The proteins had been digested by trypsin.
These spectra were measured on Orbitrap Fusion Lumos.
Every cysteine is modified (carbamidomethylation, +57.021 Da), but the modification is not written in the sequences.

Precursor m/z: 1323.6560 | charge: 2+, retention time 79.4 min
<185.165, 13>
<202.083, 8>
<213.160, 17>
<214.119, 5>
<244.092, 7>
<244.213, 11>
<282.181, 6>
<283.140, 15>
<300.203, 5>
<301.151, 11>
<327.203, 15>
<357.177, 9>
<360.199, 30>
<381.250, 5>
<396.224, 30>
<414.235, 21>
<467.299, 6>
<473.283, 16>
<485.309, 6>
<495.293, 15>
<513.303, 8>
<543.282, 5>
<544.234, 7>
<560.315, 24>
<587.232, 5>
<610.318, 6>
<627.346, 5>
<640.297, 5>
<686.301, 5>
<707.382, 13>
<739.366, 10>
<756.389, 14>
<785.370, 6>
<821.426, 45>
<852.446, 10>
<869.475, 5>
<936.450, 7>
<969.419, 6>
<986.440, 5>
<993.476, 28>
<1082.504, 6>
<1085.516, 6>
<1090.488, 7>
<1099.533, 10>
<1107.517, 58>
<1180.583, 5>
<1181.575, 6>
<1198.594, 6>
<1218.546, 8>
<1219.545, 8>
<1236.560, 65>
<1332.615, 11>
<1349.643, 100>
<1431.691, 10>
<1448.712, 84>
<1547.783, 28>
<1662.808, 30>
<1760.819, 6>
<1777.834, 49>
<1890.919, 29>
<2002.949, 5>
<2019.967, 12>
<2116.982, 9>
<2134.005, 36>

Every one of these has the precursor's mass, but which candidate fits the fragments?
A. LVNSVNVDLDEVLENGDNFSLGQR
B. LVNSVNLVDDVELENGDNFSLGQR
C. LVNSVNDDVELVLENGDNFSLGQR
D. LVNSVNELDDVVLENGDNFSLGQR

D: LVNSVNELDDVVLENGDNFSLGQR. The b and y ion matches total 19 for A, 17 for B, 20 for C and 26 for D.

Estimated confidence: 99%
Assigned peaks: a2 at 185.17, internal-NS at 202.08, b2 at 213.16, internal-VN at 214.12, internal-NE at 244.09, internal-VNS-H2O at 283.14, internal-VNS at 301.15, b3 at 327.20, internal-NEL at 357.18, y3 at 360.20, b4-H2O at 396.22, b4 at 414.24, y4 at 473.28, a5 at 485.31, b5-H2O at 495.29, b5 at 513.30, y5 at 560.32, b6-NH3 at 610.32, b6 at 627.35, y6 at 707.38, b7-NH3 at 739.37, b7 at 756.39, y7 at 821.43, b8-NH3 at 852.45, b8 at 869.48, y8 at 936.45, y9 at 993.48, b10-NH3 at 1082.50, y10-NH3 at 1090.49, b10 at 1099.53, y10 at 1107.52, b11-H2O at 1180.58, b11-NH3 at 1181.58, b11 at 1198.59, y11-H2O at 1218.55, y11-H2O 13C at 1219.55, y11 at 1236.56, y12-NH3 at 1332.62, y12 at 1349.64, y13-NH3 at 1431.69, y13 at 1448.71, y14 at 1547.78, y15 at 1662.81, y16-NH3 at 1760.82, y16 at 1777.83, y17 at 1890.92, y18-NH3 at 2002.95, y18 at 2019.97, y19-NH3 at 2116.98, y19 at 2134.01